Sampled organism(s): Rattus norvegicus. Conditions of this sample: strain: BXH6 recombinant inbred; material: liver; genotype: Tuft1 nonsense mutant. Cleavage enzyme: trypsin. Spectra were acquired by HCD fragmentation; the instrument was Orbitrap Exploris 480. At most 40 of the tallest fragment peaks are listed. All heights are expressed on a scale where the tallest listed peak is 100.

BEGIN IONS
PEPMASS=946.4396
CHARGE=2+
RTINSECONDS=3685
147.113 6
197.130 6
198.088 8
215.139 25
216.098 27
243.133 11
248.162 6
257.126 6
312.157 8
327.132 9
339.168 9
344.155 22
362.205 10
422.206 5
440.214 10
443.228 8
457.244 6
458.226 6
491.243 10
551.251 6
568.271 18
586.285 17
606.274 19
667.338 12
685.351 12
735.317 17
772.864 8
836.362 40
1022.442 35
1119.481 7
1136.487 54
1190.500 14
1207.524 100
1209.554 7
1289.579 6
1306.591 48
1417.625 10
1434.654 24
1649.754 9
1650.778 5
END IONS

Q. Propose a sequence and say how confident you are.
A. EISQQVANWTEDENTK (near certain, 99%)

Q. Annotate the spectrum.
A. 147.113 -> y1+, 198.088 -> int(SQ-H2O), 215.139 -> a2+, 216.098 -> int(SQ), 243.133 -> b2+, 248.162 -> y2+, 257.126 -> int(QQ), 312.157 -> b3-H2O+, 344.155 -> int(SQQ), 362.205 -> y3+, 440.214 -> b4-H2O+, 443.228 -> int(SQQV), 457.244 -> int(ISQQ), 458.226 -> b4+, 491.243 -> y4+, 568.271 -> b5-H2O+, 586.285 -> b5+, 606.274 -> y5+, 667.338 -> b6-H2O+, 685.351 -> b6+, 735.317 -> y6+, 836.362 -> y7+, 1022.442 -> y8+, 1136.487 -> y9+, 1190.500 -> y10-NH3+, 1207.524 -> y10+, 1289.579 -> y11-NH3+, 1306.591 -> y11+, 1417.625 -> y12-NH3+, 1434.654 -> y12+, 1649.754 -> y14+

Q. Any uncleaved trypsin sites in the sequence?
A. Missed cleavages: none.

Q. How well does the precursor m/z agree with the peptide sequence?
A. +2.7 ppm, based on a calculated m/z of 946.4371.

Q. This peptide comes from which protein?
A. Polyamine oxidase (Paox, A0A8I6AEP5), residues 215 to 230.